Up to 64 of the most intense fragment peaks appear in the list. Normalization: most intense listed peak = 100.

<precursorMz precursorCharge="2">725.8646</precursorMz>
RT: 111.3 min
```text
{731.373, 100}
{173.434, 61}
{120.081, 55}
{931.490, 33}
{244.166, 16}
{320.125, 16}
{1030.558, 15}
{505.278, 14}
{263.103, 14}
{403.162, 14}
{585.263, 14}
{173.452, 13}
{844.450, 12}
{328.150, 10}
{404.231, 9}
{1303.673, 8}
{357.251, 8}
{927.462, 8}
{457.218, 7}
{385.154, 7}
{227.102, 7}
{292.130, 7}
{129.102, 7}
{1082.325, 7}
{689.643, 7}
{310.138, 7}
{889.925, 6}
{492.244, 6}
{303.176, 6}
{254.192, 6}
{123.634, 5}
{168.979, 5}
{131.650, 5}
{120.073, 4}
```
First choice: FDGTVSIPETWAK, firm, 99%
Formula: C67H99N15O21
Precursor mass error: +0.4 ppm
Share of listed intensity explained: 59%
Bond coverage: 7 of 12
From protein: Tektin-5 (Tekt5, G5E8A8)
Position in protein: 286-298
Order not shown by the fragments: F1-D2, S6-I7, P8-E9, W11-K13
Explained peaks: immonium F = 120.081 | y1-H2O = 129.102 | PE internal = 227.102 | b2 = 263.103 | a3 = 292.130 | PET-H2O internal = 310.138 | b3 = 320.125 | PET internal = 328.150 | b4-H2O = 403.162 | y3 = 404.231 | y4 = 505.278 | y6 = 731.373 | y8 = 931.490 | y9 = 1030.558

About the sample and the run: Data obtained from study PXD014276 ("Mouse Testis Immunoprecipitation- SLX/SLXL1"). The specimen is from Mus musculus. Immunoprecipitation of SLX/SLXL1 from mouse testis lysate followed by mass spectrometry. Testes from wild type, Slx knockout, Slxl1 knockout and double knockout males were compared to identify interacting proteins. Experimental condition: material: testis lysate; treatment: SLX/SLXL1 antibody immunoprecipitation. Protease for the digest: trypsin. Which fragmentation method? HCD.